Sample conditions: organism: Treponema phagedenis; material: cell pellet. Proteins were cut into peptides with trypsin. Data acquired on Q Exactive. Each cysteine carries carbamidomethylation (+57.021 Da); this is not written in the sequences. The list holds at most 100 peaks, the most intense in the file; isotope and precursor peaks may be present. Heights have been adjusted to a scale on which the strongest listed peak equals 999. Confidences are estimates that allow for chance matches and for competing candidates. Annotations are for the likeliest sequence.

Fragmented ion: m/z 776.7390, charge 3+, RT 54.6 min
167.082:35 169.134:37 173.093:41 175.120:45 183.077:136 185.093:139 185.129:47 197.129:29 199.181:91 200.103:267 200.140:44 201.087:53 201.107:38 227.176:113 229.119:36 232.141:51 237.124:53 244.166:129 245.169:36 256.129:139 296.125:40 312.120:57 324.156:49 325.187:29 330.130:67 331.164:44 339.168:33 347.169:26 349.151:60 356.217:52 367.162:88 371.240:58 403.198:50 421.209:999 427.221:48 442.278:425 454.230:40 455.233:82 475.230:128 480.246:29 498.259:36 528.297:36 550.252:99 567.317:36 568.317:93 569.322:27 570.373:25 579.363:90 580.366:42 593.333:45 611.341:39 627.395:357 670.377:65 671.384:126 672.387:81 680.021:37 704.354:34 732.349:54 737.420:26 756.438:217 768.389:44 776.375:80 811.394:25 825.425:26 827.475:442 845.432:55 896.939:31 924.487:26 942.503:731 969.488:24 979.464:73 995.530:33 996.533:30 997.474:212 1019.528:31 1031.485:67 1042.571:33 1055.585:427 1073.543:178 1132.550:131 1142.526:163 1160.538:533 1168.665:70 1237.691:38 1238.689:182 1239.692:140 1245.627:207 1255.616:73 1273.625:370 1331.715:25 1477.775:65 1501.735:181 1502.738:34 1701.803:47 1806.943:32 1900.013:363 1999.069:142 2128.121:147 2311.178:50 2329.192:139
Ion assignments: y1+ +R (175.120) | y2+ +G (232.141) | y4+ +PL (442.278) | y5+ +K (570.373) | y6+ +G (627.395) | y7+ +E (756.438) | y8+ +A (827.475) | y9+ +D (942.503) | y10+ +I (1055.585) | y10++ (528.297) | y11+ +I (1168.665) | y16+ (1900.013) | y17+ +V (1999.069) | y18+ +E (2128.121) | b2+ +EA (201.087) | b3+ +E (330.130) | b7+ (811.394) | b8+ +W (997.474) | b9+ +Y (1160.538) | b10+ +I (1273.625) | b12+ +ID (1501.735) | b14+ +AE (1701.803) | y9-H2O+ (924.487) | b2-H2O+ (183.077) | b3-H2O+ (312.120) | b8-H2O+ (979.464) | b9-H2O+ (1142.526) | b10-H2O+ (1255.616) | a2+ (173.093) | a9+ (1132.550) | a10+ (1245.627) | VP-CO internal (169.134) | VP internal (197.129) | II-CO internal (199.181) | II internal (227.176) | EV internal (229.119) | PREWY internal (732.349) | PREWYI internal (845.432) | b12+ iso1 (1502.738)
Match: EAEVPREWYIIDAEGKPLGR
Reliability: 99%
Lower-ranked matches: none close
PTMs: none
Calculated monoisotopic mass: 2327.1910 Da
Intensity explained: 56%
Source protein: Large ribosomal subunit protein uL13 (rplM, A0A0B7GQB7)
Residues: 8-27
Measured neutral mass: 2327.195 Da
Stretches of unproven order: E1-A2, P5-E7, P17-L18